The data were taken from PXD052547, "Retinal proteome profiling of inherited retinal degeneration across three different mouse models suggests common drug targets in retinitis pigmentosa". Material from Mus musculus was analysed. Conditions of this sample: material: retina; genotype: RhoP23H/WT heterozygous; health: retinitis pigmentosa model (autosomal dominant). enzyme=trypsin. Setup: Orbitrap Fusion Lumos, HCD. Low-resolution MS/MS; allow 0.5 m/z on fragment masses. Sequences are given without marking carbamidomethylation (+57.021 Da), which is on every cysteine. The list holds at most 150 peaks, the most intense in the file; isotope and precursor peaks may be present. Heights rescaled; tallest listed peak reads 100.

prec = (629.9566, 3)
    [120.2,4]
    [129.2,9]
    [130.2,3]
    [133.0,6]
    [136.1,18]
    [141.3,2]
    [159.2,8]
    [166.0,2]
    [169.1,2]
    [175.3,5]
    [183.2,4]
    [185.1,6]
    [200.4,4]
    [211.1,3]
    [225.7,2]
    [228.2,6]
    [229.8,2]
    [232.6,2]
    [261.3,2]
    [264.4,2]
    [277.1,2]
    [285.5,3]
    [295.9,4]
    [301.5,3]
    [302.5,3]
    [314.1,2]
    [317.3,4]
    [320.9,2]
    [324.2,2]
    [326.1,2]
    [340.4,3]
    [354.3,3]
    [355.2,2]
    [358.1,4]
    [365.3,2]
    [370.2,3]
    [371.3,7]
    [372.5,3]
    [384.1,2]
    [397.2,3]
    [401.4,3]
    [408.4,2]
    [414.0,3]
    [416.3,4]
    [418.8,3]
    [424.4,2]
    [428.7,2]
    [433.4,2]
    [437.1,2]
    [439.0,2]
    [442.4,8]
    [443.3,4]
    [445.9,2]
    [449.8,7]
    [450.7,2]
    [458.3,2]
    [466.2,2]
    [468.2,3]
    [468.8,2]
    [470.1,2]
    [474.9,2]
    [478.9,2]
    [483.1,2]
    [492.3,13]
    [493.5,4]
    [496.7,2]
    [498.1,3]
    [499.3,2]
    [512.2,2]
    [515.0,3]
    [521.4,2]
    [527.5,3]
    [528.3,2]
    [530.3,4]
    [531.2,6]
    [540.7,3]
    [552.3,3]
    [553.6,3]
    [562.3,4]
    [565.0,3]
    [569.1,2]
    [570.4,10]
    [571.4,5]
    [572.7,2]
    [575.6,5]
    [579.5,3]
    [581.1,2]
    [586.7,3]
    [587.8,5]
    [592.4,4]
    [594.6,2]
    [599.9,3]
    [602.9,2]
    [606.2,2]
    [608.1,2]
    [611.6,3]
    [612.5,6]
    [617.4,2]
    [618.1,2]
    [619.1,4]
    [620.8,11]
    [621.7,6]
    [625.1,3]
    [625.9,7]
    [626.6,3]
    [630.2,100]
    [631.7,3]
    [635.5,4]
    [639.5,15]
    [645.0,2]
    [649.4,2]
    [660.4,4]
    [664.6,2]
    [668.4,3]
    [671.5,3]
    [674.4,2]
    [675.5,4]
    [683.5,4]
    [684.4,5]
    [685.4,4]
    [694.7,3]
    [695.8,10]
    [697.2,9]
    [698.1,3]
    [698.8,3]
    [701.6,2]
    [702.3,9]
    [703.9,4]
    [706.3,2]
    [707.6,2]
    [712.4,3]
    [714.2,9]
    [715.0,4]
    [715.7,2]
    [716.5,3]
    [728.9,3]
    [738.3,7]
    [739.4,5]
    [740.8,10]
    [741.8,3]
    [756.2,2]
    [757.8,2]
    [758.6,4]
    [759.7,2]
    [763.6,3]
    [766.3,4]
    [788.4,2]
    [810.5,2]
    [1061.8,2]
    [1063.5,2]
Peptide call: QVWDNALYCVM[Oxidation]GPYR (confident)
Modified residues: oxidation on M11
Formula: C84H122N22O24S2
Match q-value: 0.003
Assignments:
immonium Y	136.1
y5	639.5
y4	492.3
b6	714.2
immonium W	159.2
y7++	449.8
y8++	531.2
b2	228.2
y9++	587.8
y1	175.3
b6 isotope	715.0
y4 isotope	493.5